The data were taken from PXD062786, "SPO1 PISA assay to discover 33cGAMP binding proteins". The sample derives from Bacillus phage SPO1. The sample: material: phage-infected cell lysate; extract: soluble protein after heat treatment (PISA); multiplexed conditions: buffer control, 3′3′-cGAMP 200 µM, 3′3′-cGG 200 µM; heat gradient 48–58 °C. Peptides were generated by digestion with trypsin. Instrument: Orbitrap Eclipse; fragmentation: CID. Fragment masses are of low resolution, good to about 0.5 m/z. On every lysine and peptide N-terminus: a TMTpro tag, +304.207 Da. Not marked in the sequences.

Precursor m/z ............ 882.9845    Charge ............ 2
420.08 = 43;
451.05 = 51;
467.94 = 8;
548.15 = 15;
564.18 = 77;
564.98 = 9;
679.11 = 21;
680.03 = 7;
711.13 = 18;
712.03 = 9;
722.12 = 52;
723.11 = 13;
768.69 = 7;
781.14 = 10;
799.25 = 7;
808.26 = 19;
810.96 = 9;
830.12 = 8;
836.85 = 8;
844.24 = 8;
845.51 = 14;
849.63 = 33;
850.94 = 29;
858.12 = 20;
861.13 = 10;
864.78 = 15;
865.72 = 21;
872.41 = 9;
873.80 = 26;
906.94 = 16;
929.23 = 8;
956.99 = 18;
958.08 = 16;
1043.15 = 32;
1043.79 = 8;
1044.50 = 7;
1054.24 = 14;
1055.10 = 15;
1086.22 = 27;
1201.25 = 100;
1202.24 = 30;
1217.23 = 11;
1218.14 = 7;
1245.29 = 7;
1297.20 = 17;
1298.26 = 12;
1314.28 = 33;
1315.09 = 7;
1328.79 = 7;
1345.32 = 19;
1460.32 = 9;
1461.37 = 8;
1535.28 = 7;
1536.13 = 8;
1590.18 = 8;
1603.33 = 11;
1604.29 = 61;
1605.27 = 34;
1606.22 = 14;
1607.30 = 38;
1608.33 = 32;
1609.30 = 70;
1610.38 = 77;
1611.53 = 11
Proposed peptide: DQYFVEDIK [0.99]
Mods: only the fixed ones | Intensity explained: 44% | Backbone bonds with an ion: 8 of 8 | Order not fixed by the main ion series: none
Peak labels: {"451.05": "y1", "564.18": "y2", "679.11": "y3", "808.26": "y4", "1054.24": "y6", "1217.23": "y7", "1345.32": "y8", "420.08": "b1", "548.15": "b2", "711.13": "b3", "858.12": "b4", "1086.22": "b6", "1201.25": "b7", "1314.28": "b8", "1297.20": "b8-NH3", "830.12": "a4", "929.23": "a5", "873.80": "prec-H2O++", "564.98": "y2 iso1", "680.03": "y3 iso1", "712.03": "b3 iso1", "1202.24": "b7 iso1", "1218.14": "y7 iso1", "1298.26": "b8-NH3 iso1", "1315.09": "b8 iso1"}